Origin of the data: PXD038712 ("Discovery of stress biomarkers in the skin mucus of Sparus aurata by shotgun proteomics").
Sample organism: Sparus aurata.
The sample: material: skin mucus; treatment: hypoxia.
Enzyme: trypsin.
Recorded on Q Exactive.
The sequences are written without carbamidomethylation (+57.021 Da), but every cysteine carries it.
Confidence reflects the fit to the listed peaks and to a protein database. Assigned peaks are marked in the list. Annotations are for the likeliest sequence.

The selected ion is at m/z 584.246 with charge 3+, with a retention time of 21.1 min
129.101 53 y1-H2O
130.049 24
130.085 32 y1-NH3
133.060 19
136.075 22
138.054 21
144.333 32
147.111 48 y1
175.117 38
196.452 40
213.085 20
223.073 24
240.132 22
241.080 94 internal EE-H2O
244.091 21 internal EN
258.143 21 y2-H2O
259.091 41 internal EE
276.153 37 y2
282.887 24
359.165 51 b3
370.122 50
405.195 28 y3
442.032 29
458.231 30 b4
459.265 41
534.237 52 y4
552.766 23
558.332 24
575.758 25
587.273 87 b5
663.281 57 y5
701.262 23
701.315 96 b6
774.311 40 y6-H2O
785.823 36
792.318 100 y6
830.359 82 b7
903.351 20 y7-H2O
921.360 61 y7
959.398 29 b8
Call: SDRVENEEEEEEEK
Assignment confidence: very high
Also possible: -
Mods: none; Calculated monoisotopic mass: 1749.7177 Da; Intensity explained: 67%; Bond coverage: 11 of 13; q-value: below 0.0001; Source protein: Zgc:77056 (KIAA1143, A0A671VNJ4); Species: Sparus aurata